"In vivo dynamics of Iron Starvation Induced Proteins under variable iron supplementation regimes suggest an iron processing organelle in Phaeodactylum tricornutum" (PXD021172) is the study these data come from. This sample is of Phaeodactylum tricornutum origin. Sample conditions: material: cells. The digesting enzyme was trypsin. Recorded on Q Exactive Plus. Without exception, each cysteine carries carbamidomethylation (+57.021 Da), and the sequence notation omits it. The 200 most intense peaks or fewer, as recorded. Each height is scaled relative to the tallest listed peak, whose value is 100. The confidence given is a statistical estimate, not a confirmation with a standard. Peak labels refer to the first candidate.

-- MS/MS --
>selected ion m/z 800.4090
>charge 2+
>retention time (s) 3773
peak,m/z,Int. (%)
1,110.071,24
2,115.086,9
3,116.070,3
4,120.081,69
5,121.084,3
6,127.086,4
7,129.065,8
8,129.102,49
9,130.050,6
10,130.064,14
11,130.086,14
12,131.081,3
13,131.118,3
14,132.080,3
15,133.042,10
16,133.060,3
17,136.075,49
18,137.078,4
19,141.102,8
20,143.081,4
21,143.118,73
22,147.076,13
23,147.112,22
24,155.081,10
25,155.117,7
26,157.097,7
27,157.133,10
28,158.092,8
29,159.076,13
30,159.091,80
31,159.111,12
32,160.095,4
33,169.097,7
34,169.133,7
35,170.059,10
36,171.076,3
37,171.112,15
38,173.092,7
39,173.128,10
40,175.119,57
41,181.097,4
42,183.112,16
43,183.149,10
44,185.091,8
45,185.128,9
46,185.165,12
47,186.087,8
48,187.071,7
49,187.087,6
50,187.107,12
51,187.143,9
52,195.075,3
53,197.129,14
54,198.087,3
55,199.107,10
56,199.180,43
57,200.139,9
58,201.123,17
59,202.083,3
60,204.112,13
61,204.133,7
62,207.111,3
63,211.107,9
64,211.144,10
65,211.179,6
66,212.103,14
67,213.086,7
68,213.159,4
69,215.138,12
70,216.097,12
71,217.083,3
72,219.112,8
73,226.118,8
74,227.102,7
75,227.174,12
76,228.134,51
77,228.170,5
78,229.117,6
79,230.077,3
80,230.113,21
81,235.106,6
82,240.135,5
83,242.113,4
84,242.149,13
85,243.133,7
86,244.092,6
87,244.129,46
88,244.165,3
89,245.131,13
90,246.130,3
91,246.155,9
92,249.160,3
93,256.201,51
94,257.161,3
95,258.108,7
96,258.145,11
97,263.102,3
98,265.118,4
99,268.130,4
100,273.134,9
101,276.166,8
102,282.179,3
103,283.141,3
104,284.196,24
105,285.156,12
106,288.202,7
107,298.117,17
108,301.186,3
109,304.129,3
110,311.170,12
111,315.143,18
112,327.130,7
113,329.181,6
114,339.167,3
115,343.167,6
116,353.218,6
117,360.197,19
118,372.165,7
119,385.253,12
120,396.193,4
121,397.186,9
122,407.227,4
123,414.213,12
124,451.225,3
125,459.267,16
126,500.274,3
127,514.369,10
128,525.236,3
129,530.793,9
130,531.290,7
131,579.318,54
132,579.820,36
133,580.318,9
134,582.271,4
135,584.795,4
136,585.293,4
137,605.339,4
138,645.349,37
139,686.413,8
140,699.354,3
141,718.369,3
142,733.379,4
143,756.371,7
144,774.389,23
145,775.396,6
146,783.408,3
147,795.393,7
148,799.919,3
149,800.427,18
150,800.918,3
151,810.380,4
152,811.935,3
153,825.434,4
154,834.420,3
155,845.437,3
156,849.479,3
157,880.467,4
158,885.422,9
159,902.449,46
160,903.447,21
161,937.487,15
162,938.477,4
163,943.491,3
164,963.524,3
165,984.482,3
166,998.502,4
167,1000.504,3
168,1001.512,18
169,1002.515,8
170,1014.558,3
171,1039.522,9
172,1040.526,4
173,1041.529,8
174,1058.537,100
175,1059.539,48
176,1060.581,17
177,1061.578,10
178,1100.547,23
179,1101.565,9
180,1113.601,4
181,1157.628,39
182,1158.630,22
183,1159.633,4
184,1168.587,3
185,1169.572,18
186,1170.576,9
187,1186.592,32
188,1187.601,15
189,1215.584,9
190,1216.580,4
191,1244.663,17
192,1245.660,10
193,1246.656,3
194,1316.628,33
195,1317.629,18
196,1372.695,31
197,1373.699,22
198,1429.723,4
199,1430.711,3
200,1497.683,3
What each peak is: 175.12 y1 +R, 246.16 y2 +A, 360.20 y3 +N, 459.27 y4 +V, 645.35 y5 +W, 774.39 y6 +E, 902.45 y7 +Q, 1001.51 y8 +V, 1058.54 y9 +G, 1186.59 y10 +Q, 228.13 b2 +LN, 414.21 b3 +W, 158.09 y1-NH3, 343.17 y3-NH3, 756.37 y6-H2O, 885.42 y7-NH3, 984.48 y8-NH3, 1168.59 y10-H2O, 1169.57 y10-NH3, 584.80 y10-H2O^2, 585.29 y10-NH3^2, 211.11 b2-NH3, 397.19 b3-NH3, 582.27 b5-NH3, 200.14 a2, 285.16 int(QGV), 372.17 int(WQG), 159.09 imm. W, 160.10 imm. W+i, 775.40 y6+i, 903.45 y7+i, 1002.52 y8+i, 1059.54 y9+i, 1170.58 y10-NH3+i, 1187.60 y10+i
Likeliest peptide: LNWQGVQEWVNAR
Probability correct: 99%
Alternative assignments: none close
Calculated monoisotopic mass: 1598.7954 Da
Precursor error: +5.0 ppm
Intensity explained: 29%
Cleavages seen: 11 of 12
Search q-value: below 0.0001
Taxon: Phaeodactylum tricornutum